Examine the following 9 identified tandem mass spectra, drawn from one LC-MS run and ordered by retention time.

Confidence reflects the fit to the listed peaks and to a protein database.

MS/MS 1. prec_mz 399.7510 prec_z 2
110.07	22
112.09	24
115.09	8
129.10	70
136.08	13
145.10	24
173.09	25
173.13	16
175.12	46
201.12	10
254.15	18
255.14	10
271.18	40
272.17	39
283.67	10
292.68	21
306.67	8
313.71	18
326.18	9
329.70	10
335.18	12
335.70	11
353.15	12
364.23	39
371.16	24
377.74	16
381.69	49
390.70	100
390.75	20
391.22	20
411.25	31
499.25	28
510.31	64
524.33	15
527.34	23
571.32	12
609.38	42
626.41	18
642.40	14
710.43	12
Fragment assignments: 175.12: y1 +R; 272.17: y2 +P; 626.41: y5 +VVR; 313.71: y5++; 364.23: y6++ +T; 173.09: b2 +AT; 255.14: y2-NH3; 411.25: y3-NH3; 510.31: y4-NH3; 609.38: y5-NH3; 710.43: y6-NH3; 254.15: b3-H2O; 145.10: a2; 390.75: precursor-H2O++; 173.13: int. TV-CO; 201.12: int. TV; 112.09: immonium R-NH3
Shortlist:
1. ATVVRPR [95%]

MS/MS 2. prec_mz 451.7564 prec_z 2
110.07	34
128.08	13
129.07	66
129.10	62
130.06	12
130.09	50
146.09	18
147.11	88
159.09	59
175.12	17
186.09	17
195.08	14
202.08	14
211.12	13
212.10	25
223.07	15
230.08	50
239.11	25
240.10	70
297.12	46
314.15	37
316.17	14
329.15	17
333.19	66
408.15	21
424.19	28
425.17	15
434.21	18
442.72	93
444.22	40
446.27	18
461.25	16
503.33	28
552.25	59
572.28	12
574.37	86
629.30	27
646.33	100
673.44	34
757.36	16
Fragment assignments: 147.11: y1 +K; 503.33: y4 +SIR; 574.37: y5 +A; 673.44: y6 +V; 230.08: b2 +ND; 329.15: b3 +V; 129.10: y1-H2O; 130.09: y1-NH3; 202.08: a2
Shortlist:
1. NDVASIRK [98%]

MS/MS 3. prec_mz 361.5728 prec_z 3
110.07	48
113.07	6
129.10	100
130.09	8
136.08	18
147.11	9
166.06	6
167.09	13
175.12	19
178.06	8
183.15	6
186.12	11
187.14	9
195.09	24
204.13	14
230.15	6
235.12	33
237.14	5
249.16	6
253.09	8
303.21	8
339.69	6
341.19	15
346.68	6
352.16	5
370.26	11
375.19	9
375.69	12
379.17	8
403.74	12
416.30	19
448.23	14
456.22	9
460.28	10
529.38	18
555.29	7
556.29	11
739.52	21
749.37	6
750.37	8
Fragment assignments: 175.12: y1 +R; 303.21: y2 +K; 416.30: y3 +L; 529.38: y4 +L; 739.52: y6 +PI; 370.26: y6++
Shortlist:
1. TNKPILLKR [99%]
Probable second peptide in the scan: TKPHVNVGTIGHVDHGK/5 at m/z 360.00, with 147.11: y1; 204.13: y2; 230.15: b2; 341.19: y3; 456.22: y4; 555.29: y5; 749.37: y7

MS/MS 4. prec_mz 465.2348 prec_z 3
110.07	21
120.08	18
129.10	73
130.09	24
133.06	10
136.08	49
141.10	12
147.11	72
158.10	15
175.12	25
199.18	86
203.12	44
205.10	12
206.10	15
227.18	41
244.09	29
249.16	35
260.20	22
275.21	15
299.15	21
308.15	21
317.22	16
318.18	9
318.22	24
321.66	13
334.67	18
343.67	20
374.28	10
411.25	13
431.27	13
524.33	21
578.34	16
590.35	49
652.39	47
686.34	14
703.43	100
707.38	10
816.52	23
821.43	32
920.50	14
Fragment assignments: 175.12: y1 +R; 431.27: y4 +GAK; 578.34: y5 +F; 707.38: y6 +E; 821.43: y7 +N; 920.50: y8 +V; 203.12: a2; 120.08: immonium F
Shortlist:
1. MVDQVNEFGAKR [99%]

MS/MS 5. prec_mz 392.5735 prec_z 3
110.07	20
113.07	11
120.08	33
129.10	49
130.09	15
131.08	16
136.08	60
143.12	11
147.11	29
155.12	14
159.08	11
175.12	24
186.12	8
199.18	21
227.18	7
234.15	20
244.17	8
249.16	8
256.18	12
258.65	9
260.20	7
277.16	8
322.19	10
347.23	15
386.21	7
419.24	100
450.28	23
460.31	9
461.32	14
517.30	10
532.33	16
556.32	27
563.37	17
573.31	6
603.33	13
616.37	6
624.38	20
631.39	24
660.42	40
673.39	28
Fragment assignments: 147.11: y1 +K; 450.28: y3 +FR; 563.37: y4 +I; 660.42: y5 +P; 256.18: b2 +RV; 419.24: b3 +Y; 258.65: b4++ +P; 129.10: y1-H2O; 130.09: y1-NH3; 120.08: b2-NH3++; 136.08: immonium Y
Shortlist:
1. RVYPPIFRK [99%]

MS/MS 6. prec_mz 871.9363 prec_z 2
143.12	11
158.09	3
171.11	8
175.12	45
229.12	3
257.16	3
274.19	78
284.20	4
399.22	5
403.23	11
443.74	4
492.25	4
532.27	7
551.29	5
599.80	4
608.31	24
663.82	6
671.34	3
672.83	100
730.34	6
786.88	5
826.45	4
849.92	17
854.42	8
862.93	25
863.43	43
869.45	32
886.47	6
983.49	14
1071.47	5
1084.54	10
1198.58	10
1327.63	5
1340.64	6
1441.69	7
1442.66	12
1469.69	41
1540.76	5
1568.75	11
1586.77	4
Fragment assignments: 175.12: y1 +R; 274.19: y2 +V; 403.23: y3 +E; 532.27: y4 +E; 886.47: y7 +PTR; 443.74: y7++; 551.29: y9++ +TN; 608.31: y10++ +N; 672.83: y11++ +E; 730.34: y12++ +D; 786.88: y13++ +L; 171.11: b2 +GL; 284.20: b3 +L; 399.22: b4 +D; 1340.64: b12; 1469.69: b13 +E; 1568.75: b14 +V; 158.09: y1-NH3; 257.16: y2-NH3; 671.34: y5-NH3; 869.45: y7-NH3; 983.49: y8-NH3; 492.25: y8-NH3++; 1084.54: y9-NH3; 1198.58: y10-NH3; 599.80: y10-NH3++; 1327.63: y11-NH3; 663.82: y11-H2O++; 143.12: a2; 1441.69: a13; 1540.76: a14; 862.93: precursor-H2O++; 863.43: precursor-NH3++; 229.12: int. LD
Shortlist:
1. GLLDENTNPTREEVR [99%]

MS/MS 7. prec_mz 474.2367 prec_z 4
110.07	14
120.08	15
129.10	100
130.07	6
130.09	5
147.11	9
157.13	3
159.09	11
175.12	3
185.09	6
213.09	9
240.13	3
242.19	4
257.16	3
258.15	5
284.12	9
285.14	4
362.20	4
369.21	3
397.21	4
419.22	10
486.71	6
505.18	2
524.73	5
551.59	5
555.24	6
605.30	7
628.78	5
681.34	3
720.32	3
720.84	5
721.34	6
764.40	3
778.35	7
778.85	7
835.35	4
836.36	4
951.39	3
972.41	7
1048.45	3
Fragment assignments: 147.11: y1 +K; 362.20: y3 +SQ; 419.22: y4 +G; 605.30: y5 +W; 720.32: y6 +D; 835.35: y7 +D; 972.41: y8 +H; 486.71: y8++; 555.24: y9++ +H; 628.78: y10++ +F; 720.84: y12++ +AL; 778.35: y13++ +D; 551.59: y14+++ +P; 242.19: b2 +LK; 129.10: y1-H2O; 130.09: y1-NH3; 257.16: y2-H2O; 258.15: y2-NH3; 185.09: int. PD-CO; 213.09: int. PD; 284.12: int. PDA; 285.14: int. FH; 397.21: int. PDAL; 505.18: int. HHDD; 681.34: int. PDALFH; 110.07: immonium H; 120.08: immonium F; 159.09: immonium W; 721.34: y12++ 13C; 778.85: y13++ 13C
Shortlist:
1. LKPDALFHHDDWGSQK [99%]

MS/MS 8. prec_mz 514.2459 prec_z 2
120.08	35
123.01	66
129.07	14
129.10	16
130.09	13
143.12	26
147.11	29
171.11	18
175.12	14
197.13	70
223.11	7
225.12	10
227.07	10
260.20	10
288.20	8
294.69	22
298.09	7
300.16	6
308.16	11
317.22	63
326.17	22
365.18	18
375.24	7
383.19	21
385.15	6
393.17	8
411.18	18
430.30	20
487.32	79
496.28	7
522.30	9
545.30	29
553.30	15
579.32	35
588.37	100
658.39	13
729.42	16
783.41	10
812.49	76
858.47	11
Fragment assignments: 175.12: y1 +R; 375.24: y3 +TV; 522.30: y4 +F; 579.32: y5 +G; 783.41: y7 +GF; 227.07: b2-H2O; 120.08: immonium F
Shortlist:
1. EDGFGFTVR [90%]

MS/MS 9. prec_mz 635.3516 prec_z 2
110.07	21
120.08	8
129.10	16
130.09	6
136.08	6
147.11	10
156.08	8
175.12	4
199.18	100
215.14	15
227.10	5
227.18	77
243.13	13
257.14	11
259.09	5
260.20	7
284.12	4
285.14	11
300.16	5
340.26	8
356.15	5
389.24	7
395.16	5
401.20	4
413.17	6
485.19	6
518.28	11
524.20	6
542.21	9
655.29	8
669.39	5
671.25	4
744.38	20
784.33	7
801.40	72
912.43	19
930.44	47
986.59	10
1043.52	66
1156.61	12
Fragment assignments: 147.11: y1 +K; 260.20: y2 +L; 389.24: y3 +E; 518.28: y4 +E; 744.38: y6 +PE; 801.40: y7 +G; 401.20: y7++; 930.44: y8 +E; 1043.52: y9 +L; 1156.61: y10 +L; 227.18: b2 +IL; 340.26: b3 +L; 129.10: y1-H2O; 130.09: y1-NH3; 912.43: y8-H2O; 199.18: a2; 215.14: int. LE-CO; 227.10: int. PE; 243.13: int. LE; 259.09: int. EE; 284.12: int. EGP; 300.16: int. LEG; 356.15: int. PEE; 413.17: int. EGPE; 485.19: int. PEEE
Shortlist:
1. ILLEGPEEELK [99%]

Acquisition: The proteins underwent trypsin digestion. Acquired on Orbitrap Exploris 480 with HCD.